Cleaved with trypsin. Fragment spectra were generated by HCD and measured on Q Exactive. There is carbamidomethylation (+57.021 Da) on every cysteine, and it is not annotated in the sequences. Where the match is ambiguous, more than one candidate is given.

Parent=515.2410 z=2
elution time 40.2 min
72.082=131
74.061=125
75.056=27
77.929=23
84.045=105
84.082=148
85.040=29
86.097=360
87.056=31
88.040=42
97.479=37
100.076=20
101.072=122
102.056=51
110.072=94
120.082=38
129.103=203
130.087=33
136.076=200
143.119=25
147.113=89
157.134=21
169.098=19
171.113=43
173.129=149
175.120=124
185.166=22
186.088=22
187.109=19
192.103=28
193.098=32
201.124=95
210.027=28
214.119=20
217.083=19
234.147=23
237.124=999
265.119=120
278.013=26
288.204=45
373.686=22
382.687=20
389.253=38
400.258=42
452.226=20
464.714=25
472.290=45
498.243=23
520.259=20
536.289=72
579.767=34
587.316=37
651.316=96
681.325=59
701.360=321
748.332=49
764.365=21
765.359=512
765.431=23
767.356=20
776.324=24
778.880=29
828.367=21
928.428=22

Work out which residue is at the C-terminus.
Arginine (R)

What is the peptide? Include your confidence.
1. TYNDM[+15.9949]TIR - secure, 99%

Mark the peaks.
175.120 [y(1)] | 288.204 [y(2)] | 389.253 [y(3)] | 536.289 [y(4)] | 651.316 [y(5)] | 765.359 [y(6)] | 928.428 [y(7)] | 464.714 [y(7)++] | 265.119 [b(2)] | 472.290 [y(4)-CH4SO] | 587.316 [y(5)-CH4SO] | 701.360 [y(6)-CH4SO] | 748.332 [y(6)-NH3] | 74.061 [a(1)] | 237.124 [a(2)] | 86.097 [immonium L/I] | 87.056 [immonium N] | 88.040 [immonium D] | 136.076 [immonium Y]

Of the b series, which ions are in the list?
b2.

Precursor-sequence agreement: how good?
Compared with the calculated m/z (515.2371), the error amounts to +7.5 ppm.

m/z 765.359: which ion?
m/z 765.359 is y(6): the last 6 residues (NDMTIR), charge 1+.